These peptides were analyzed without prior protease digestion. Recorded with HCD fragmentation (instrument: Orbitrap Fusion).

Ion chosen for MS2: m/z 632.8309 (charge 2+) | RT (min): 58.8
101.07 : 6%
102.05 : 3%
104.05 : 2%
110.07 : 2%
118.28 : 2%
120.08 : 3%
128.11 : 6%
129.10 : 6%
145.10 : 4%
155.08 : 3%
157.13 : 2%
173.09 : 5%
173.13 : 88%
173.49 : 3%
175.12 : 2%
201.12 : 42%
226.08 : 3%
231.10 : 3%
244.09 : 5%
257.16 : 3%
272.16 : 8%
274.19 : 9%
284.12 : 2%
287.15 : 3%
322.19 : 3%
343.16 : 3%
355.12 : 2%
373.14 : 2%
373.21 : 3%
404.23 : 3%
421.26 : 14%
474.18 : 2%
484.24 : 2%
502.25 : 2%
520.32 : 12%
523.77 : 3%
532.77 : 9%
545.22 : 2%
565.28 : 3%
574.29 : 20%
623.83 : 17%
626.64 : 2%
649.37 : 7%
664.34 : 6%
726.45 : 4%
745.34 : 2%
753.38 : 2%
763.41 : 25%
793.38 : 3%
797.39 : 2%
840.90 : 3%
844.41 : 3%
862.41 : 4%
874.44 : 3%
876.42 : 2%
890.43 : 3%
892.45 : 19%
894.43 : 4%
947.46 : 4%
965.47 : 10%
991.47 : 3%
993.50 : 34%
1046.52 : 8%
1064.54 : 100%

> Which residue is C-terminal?
Valine, symbol V.

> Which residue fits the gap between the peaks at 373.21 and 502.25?
The match is glutamate (E): gap 129.04, residue mass 129.04.

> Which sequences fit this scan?
TVATENEVFRV (high, 99%)

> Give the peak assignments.
  102.05 E immonium
  120.08 F immonium
  145.10 int(AT-CO)
  155.08 int(AT-H2O)
  173.09 int(AT)
  173.13 a2
  201.12 b2
  226.08 int(EN-H2O)
  231.10 int(TE)
  244.09 int(EN)
  257.16 y2-NH3
  272.16 b3
  274.19 y2
  343.16 int(NEV)
  355.12 int(ENE-H2O)
  373.14 int(ENE)
  373.21 b4
  404.23 y3-NH3
  421.26 y3
  474.18 int(TENE)
  484.24 b5-H2O
  502.25 b5
  520.32 y4
  523.77 y9-H2O²⁺
  532.77 y9²⁺
  565.28 b10-H2O²⁺
  574.29 b10²⁺
  623.83 p-H2O²⁺
  649.37 y5
  745.34 b7
  763.41 y6
  844.41 b8
  874.44 y7-H2O
  892.45 y7
  991.47 b9
  993.50 y8
  1046.52 y9-H2O
  1064.54 y9

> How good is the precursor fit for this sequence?
Calculation gives m/z 632.8302, hence an error of +1.1 ppm.

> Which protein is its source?
Gamma-interferon-inducible protein 16 (IFI16, Q16666), residues 603 to 613.